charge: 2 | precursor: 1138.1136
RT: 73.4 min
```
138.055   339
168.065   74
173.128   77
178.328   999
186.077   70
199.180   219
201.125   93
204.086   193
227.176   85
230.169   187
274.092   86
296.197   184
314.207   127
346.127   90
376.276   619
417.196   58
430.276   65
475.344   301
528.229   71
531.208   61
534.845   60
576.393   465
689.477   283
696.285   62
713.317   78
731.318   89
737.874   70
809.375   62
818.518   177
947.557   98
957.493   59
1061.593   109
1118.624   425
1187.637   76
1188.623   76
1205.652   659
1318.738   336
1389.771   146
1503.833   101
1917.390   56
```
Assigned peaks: 376.276 (y1); 475.344 (y2); 576.393 (y3); 689.477 (y4); 818.518 (y5); 947.557 (y6); 1061.593 (y7); 1118.624 (y8); 1205.652 (y9); 1318.738 (y10); 1389.771 (y11); 1503.833 (y12); 227.176 (b2); 314.207 (b3); 957.493 (b9); 1187.637 (y9-18); 1188.623 (y9-17); 296.197 (b3-18); 199.180 (a2); 173.128 (internal-IS-28); 201.125 (internal-IS); 346.127 (internal-TDE); 417.196 (internal-SLTD); 230.169 (tag ion)
Candidate peptides:
* LISLTDENALSGNEELTVK(tmt) (0.99)
Modified residues: a TMT 6/10/11-plex tag on K19
Monoisotopic mass: 2274.2158 Da
Share of listed intensity explained: 67%
Bonds covered: 14 of 18
Taxon: Homo sapiens
Neutral mass: 2274.213 Da
Residues the ladder does not order: L4-E7

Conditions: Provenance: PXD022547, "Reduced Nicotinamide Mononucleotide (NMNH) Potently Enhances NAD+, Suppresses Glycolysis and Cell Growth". The sample was obtained from Homo sapiens. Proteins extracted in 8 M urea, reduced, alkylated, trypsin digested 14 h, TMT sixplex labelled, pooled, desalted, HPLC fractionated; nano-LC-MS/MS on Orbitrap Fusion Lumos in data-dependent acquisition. Experimental condition: material: cultured cells. Digestion enzyme: trypsin. Fragmentation: HCD; instrument: Orbitrap Fusion Lumos.